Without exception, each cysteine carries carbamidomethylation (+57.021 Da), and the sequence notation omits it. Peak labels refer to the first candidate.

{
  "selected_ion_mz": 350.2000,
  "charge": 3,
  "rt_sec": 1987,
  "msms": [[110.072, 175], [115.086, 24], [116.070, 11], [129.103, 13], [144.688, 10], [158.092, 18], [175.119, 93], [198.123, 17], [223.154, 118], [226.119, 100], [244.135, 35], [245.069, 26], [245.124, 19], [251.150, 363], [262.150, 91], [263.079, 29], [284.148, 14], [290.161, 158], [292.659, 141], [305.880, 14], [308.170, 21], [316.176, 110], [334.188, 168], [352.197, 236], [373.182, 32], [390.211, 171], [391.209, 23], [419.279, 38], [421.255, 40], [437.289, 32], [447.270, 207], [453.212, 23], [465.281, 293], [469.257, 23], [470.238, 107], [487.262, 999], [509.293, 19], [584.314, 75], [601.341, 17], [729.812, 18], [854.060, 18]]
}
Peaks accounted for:
175.12,y_1
262.15,y_2
390.21,y_3
487.26,y_4
244.14,y_4(2+)
584.31,y_5
292.66,y_5(2+)
251.15,b_2
352.20,b_3
465.28,b_4
158.09,y_1-NH3
245.12,y_2-NH3
373.18,y_3-NH3
470.24,y_4-NH3
284.15,y_5-NH3(2+)
334.19,b_3-H2O
447.27,b_4-H2O
223.15,a_2
437.29,a_4
198.12,int. PQ-CO
226.12,int. PQ
110.07,H immonium
Candidate: HLTLPPQSR
Est. probability: 99%
Error: -4.1 ppm
Cleavages seen: 7 of 8
Species: Homo sapiens
Neutral mass: 1047.578 Da

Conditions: The sample derives from Homo sapiens. Digest: trypsin. Ion dissociation was performed by HCD.